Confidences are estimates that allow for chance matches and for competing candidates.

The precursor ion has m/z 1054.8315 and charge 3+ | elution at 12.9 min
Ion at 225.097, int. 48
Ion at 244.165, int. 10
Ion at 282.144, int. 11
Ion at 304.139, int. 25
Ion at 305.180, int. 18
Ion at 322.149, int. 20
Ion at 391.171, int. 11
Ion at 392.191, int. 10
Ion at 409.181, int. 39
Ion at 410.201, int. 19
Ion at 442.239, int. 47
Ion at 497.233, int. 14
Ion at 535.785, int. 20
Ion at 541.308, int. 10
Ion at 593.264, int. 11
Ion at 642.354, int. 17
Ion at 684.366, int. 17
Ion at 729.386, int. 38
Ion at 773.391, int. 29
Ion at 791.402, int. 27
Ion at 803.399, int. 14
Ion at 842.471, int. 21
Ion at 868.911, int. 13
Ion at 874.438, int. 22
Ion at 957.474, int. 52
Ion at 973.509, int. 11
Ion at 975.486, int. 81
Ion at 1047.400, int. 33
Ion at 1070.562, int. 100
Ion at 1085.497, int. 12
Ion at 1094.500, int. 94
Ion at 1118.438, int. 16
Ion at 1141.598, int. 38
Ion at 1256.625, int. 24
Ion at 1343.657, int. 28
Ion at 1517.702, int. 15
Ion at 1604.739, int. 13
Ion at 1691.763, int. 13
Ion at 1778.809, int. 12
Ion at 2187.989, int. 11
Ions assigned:
  225.10 int. HS
  282.14 int. PSP
  304.14 b3-18
  305.18 y3
  322.15 b3
  391.17 b4-18
  409.18 b4
  410.20 int. PPSQ
  442.24 y4
  497.23 int. PPSQS
  535.79 y10(2+)
  541.31 y5
  593.26 b6
  642.35 y6
  729.39 y7
  803.40 b8
  842.47 y8
  874.44 b9
  957.47 b10-18
  973.51 y9
  975.49 b10
  1070.56 y10
  1085.50 y21-18(2+)
  1094.50 y21(2+)
  1141.60 y11
  1256.63 b13
  1343.66 y13
  1517.70 y14
  1604.74 y15
  1691.76 y16
  1778.81 y17
  2187.99 y21
Potential peptides:
1. SPHSPSPIATPPSQSSSC[+71.0371]SDAPMLSTVHSAK - fairly confident
Chemical formula: C132H212N38O48S2 | Precursor error: -1.0 ppm | Observed mass: 3161.473 Da | Stretches of unproven order: S1-H3, P5-S6, P7-I8, P11-S13, S19-D20, S29-K31

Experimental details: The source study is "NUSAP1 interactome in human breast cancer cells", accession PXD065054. Sample from Homo sapiens. The sample: strain: MDA-MB-231; material: cell lysate; genotype: stable Flag-NUSAP1 expression; health: triple-negative breast cancer; treatment: MG132; dose: 10 µM; time: 6 h; extract: anti-Flag immunoprecipitation. Proteolysis was carried out with trypsin. Instrument used: Q Exactive HF. Fragmentation used: HCD.